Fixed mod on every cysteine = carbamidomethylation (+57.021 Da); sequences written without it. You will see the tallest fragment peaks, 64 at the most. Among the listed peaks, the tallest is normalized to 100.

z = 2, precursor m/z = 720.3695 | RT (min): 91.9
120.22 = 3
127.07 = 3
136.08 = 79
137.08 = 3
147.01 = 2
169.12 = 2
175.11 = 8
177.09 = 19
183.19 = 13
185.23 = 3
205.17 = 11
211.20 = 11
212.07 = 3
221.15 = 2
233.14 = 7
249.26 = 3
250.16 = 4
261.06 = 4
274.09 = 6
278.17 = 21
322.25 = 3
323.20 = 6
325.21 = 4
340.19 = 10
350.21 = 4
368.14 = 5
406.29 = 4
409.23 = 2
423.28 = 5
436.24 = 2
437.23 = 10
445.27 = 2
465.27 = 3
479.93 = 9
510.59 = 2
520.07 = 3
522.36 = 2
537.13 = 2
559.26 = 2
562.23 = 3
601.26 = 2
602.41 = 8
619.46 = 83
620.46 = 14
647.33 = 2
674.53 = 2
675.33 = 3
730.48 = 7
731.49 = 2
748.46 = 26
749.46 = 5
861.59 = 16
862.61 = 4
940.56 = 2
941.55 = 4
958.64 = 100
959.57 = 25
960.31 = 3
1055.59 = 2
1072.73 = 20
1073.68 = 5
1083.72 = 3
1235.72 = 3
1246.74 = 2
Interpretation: GFYNPLEPVTFR - very high
PTMs: none | Calculated monoisotopic mass: 1438.7245 Da | Backbone bonds with an ion: 10 of 11 | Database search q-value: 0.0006 | Taxon: Fusarium oxysporum | Observed mass: 1438.724 Da
Annotated peaks: {"Imm-F": 120.22, "Imm-Y": 136.08, "y1": 175.11, "a2": 177.09, "b2": 205.17, "y2": 322.25, "a3": 340.19, "b3-18": 350.21, "b3": 368.14, "y3-17": 406.29, "y3": 423.28, "b4-17": 465.27, "y8(2+)": 479.93, "y4": 522.36, "b5-17": 562.23, "y5-17": 602.41, "y5": 619.46, "y5 iso1": 620.46, "b6-17": 675.33, "y6-18": 730.48, "y6": 748.46, "y6 iso1": 749.46, "y7": 861.59, "y7 iso1": 862.61, "y8-18": 940.56, "y8-17": 941.55, "y8": 958.64, "y8 iso1": 959.57, "y9-17": 1055.59, "y9": 1072.73, "y9 iso1": 1073.68, "y10": 1235.72}

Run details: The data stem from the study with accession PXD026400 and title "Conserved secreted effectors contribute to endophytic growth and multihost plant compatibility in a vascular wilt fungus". Sample source (organism): Fusarium oxysporum f. sp. lycopersici 4287. Experimental condition: strain: 4287; extract: secreted proteins, 3 kDa cutoff concentrate, in-gel trypsin digest. For digestion, trypsin was used. Which instrument? LTQ Orbitrap Elite. Expect fragment mass errors of up to 0.5 m/z.